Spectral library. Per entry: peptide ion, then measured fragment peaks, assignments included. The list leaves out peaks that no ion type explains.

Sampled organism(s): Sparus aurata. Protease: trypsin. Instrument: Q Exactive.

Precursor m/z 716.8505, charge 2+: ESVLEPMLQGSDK
129.102 (100) (y1-18)
875.427 (99) (y8)
298.140 (39) (b3-18)
147.113 (28) (y1)
199.071 (25) (b2-18)
316.150 (21) (b3)
1004.470 (20) (y9)
102.055 (19) (a1)
1216.633 (18) (y11)
1117.556 (16) (y10)
101.071 (16) (imm. Q)
130.086 (15) (y1-17)
406.193 (15) (y4)
217.082 (14) (b2)
647.336 (12) (y6)
534.253 (12) (y5)
986.461 (12) (y9-18)
517.226 (10) (y5-17)
438.217 (10) (y8^2)
411.223 (9) (b4-18)
104.053 (8) (imm. M)
Est. probability: 99%

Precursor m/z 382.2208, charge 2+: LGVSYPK
86.097 (100) (imm. L/I)
244.164 (32) (y2)
72.081 (32) (imm. V)
70.065 (18) (imm. P)
187.107 (12) (int. VS)
650.346 (11) (y6)
129.102 (9) (y1-18)
136.075 (9) (imm. Y)
84.081 (8) (imm. K-17)
171.112 (7) (b2)
147.112 (7) (y1)
143.117 (5) (a2)
226.154 (5) (y2-18)
494.258 (4) (y4)
130.086 (4) (y1-17)
244.128 (3) (int. GVS)
407.227 (3) (y3)
593.326 (3) (y5)
60.045 (2) (imm. S)
157.096 (2) (int. GV)
226.117 (2) (int. GVS-18)
101.107 (1) (imm. K)
169.096 (1) (int. VS-18)
Est. probability: 99%